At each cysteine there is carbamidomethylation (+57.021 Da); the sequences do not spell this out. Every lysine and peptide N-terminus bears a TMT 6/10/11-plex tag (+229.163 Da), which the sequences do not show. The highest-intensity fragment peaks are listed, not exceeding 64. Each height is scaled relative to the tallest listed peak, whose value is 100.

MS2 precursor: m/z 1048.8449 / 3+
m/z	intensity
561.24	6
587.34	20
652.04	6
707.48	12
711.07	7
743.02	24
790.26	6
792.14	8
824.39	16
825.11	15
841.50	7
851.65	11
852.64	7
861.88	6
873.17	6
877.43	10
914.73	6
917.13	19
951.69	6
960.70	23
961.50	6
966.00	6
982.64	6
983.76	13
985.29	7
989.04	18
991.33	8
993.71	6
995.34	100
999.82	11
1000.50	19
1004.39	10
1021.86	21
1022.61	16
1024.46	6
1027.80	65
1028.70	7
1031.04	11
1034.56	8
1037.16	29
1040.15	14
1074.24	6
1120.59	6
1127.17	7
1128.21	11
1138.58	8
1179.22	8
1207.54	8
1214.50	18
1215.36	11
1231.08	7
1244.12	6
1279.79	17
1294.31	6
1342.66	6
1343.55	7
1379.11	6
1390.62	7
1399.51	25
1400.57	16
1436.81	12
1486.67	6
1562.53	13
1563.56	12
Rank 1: KPS[+79.9663]VSAQM[+15.9949]QAYGQSSYSTQTWVR (50%); or KPSVS[+79.9663]AQM[+15.9949]QAYGQSSYSTQTWVR (50%)
From protein: Tensin-3 (TNS3, Q68CZ2); Location: 569-591; Species: Homo sapiens
Ion assignments, assuming the first: 561.24 is y4, 790.26 is y6, 877.43 is y7, 1040.15 is y8, 1214.50 is y10, 1342.66 is y11, 1399.51 is y12, 1562.53 is y13, 1279.79 is y22^2, 587.34 is b1, 966.00 is b13^2, 707.48 is b9-98^2, 743.02 is b10-98^2, 824.39 is b11-98^2, 917.13 is b13-98^2, 960.70 is b14-98^2, 1000.50 is b14-18^2, 1004.39 is b15-98^2, 1294.31 is b20-98^2, 1436.81 is b22-98^2, 1138.58 is b7-98 or y20-18^2, 1215.36 is y10 M+1, 1400.57 is y12 M+1, 1563.56 is y13 M+1

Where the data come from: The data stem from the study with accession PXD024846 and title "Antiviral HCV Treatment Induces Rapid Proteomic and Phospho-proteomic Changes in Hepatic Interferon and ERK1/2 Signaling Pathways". Taxon: Homo sapiens. Sample details: material: liver biopsy; clinical group: chronic hepatitis C virus infection; treatment: before and after direct-acting antiviral therapy mixed in TMT plex. Acquisition was done on Orbitrap Fusion. MS2 resolution: low (0.5 m/z tolerance).